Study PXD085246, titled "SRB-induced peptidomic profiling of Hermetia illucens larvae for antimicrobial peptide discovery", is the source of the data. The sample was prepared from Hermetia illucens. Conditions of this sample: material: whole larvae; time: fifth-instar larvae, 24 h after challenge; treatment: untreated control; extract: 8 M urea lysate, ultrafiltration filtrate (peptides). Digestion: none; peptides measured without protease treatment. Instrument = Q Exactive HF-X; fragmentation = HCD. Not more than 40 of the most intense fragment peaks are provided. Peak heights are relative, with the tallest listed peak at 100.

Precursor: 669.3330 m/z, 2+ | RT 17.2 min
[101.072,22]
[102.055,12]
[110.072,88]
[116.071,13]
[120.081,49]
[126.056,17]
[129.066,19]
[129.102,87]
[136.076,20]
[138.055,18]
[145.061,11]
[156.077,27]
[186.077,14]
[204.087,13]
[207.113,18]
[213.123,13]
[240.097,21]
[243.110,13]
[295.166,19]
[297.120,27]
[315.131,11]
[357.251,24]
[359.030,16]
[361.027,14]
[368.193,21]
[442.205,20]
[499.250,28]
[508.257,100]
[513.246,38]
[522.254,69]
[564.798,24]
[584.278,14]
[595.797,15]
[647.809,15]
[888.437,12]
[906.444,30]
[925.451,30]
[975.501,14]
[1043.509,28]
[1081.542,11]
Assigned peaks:
295.166  y2
975.501  y8
595.797  y10^2+
906.444  b8
1043.509  b9
522.254  b9^2+
888.437  b8-18
513.246  b9-18^2+
207.113  a2
101.072  imm. Q
110.072  imm. H
120.081  imm. F
136.076  imm. Y
Best hit: FSQTARQSHLY 0.90
Monoisotopic mass: 1336.6524 Da
Error: -0.7 ppm
Share of listed intensity explained: 40%
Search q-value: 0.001
From protein: Pyruvate kinase (HERILL_LOCUS7811, A0A7R8UQ63)
Residues: 493-503
Species: Hermetia illucens
Precursor neutral mass: 1336.651 Da
Likely co-fragmented peptide: EQGVGGVQAAGAASH (2+, m/z 669.82): y1 156.077, y2 243.110, b3 315.131, y5 442.205, y7 584.278, y11 925.451, y13 1081.542